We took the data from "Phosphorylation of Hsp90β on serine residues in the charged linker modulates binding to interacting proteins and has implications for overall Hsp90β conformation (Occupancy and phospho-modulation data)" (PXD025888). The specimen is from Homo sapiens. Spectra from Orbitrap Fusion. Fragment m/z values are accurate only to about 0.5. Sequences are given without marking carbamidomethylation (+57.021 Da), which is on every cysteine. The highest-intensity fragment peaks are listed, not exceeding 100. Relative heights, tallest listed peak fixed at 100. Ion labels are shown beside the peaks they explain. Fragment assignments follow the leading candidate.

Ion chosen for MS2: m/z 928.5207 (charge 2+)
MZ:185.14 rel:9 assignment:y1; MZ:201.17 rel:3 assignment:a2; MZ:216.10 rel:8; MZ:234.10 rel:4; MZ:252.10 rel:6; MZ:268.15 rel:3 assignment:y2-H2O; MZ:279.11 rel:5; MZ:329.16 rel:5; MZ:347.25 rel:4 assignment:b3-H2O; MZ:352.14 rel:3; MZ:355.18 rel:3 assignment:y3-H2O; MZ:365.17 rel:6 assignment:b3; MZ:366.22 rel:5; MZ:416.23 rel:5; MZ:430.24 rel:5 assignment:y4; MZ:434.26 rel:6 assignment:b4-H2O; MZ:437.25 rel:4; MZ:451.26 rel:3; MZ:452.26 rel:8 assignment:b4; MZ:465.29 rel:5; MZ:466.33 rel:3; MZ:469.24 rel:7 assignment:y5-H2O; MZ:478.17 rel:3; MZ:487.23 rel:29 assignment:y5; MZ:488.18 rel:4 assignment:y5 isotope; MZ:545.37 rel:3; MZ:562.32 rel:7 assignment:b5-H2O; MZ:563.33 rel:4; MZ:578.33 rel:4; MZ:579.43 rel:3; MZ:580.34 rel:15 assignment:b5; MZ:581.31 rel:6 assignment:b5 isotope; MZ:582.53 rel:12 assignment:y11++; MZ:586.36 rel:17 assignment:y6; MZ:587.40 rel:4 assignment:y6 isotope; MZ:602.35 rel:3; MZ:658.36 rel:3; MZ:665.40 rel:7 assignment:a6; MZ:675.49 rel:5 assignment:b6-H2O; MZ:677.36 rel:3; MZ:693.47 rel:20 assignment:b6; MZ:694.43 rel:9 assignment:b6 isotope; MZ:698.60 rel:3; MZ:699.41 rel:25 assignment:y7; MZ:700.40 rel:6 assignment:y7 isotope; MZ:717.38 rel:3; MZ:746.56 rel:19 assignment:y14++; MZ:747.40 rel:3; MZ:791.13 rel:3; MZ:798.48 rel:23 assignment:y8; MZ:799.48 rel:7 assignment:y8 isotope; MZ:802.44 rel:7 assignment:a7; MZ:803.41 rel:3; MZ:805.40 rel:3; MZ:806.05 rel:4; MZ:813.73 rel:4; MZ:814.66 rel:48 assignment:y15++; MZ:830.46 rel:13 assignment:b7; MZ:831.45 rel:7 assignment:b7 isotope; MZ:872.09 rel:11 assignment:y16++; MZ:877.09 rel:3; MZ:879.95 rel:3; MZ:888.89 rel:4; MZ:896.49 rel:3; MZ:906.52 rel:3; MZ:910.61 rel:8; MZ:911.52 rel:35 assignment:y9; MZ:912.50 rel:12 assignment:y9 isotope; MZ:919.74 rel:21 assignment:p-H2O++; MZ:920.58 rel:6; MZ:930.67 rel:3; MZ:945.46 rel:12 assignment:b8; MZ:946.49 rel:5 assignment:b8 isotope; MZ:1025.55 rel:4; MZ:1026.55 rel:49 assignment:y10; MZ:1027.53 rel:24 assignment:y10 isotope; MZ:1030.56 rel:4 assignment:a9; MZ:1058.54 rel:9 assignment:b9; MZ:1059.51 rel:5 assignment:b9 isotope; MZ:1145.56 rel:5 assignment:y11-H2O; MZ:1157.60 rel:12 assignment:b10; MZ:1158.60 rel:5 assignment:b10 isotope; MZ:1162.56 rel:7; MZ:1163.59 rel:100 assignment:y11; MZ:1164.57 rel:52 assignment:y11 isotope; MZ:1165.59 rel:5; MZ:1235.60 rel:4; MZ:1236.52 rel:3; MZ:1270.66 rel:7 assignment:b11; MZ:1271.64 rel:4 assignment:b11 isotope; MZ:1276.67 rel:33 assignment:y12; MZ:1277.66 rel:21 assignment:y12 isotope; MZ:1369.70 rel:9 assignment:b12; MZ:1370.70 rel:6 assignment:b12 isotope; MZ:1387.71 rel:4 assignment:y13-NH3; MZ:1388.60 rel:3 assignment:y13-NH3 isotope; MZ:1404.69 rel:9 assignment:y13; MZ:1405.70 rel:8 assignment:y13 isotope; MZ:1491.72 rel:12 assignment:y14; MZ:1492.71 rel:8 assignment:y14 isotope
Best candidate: LDK[Label:13C(6)15N(2)]SQIHDIVLVGGSTR[Label:13C(6)15N(4)] - confident
PTMs: a heavy SILAC label on K3 and a heavy SILAC label on R17
Calculated monoisotopic mass: 1855.0282 Da
Precursor error: -0.7 ppm
From protein: Heat shock cognate 71 kDa protein (HSPA8, P11142)
Protein positions: 326-342